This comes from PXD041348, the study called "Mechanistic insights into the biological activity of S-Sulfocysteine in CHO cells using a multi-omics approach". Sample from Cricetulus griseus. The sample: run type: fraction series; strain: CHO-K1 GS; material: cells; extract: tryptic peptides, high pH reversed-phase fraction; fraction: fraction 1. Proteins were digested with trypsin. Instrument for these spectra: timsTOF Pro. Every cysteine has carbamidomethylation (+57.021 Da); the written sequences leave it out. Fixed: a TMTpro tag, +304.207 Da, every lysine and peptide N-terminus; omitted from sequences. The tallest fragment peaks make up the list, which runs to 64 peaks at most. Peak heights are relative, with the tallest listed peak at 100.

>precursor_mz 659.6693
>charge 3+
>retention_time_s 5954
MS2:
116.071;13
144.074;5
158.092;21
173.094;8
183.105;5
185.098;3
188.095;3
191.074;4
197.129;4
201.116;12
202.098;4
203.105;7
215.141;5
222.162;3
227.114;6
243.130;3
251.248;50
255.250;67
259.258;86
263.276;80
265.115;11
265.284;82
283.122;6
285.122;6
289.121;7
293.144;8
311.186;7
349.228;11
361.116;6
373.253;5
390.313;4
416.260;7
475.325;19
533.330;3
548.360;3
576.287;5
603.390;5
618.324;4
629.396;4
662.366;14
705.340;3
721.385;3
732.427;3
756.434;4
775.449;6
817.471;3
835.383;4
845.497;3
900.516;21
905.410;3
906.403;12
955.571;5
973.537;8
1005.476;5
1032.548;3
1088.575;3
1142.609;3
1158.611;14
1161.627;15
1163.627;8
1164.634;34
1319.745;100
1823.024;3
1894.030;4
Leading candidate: LGPGQSEVAEELCQR
Probability correct: 90%
Also possible: -
PTMs: only the fixed ones; Elemental formula: C76[13C]7H138N22[15N]2O29S; Error: -4.9 ppm; Share of listed intensity explained: 8%; Cleavages seen: 6 of 14; Neutral mass: 1975.986 Da; Order not shown by the fragments: L1-G2, P3-G4, Q5-E7, A9-E10, L12-R15
Peak annotations:
y1-NH3: 158.092
a1: 390.313
b2: 475.325
y4: 576.287
b4: 629.396
y5: 705.340
y7: 905.410
b7: 973.537